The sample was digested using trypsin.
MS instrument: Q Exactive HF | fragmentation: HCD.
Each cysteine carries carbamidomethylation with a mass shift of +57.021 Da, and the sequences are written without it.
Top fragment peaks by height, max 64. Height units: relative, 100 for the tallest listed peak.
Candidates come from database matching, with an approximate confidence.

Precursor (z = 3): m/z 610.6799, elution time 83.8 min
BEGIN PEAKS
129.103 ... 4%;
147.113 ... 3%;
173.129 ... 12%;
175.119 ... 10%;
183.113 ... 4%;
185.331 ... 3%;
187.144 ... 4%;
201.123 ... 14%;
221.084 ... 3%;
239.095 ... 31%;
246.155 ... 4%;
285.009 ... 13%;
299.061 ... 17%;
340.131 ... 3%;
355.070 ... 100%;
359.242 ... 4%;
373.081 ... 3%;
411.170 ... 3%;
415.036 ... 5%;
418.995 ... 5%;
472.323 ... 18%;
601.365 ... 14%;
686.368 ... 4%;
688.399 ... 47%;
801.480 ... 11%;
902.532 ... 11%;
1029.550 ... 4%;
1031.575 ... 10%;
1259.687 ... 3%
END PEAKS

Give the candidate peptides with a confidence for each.
* ISLEKDIETLSELLAR [almost certain, 99%]

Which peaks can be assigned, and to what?
175.119: y1
246.155: y2
359.242: y3
472.323: y4
601.365: y5
688.399: y6
801.480: y7
902.532: y8
1031.575: y9
1259.687: y11
201.123: b2
686.368: b6
1029.550: b9
183.113: b2-H2O
173.129: a2

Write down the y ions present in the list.
y1, y2, y3, y4, y5, y6, y7, y8, y9 and y11.

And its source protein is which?
Laminin subunit gamma-3 (LAMC3, Q9Y6N6), residues 1476 to 1491.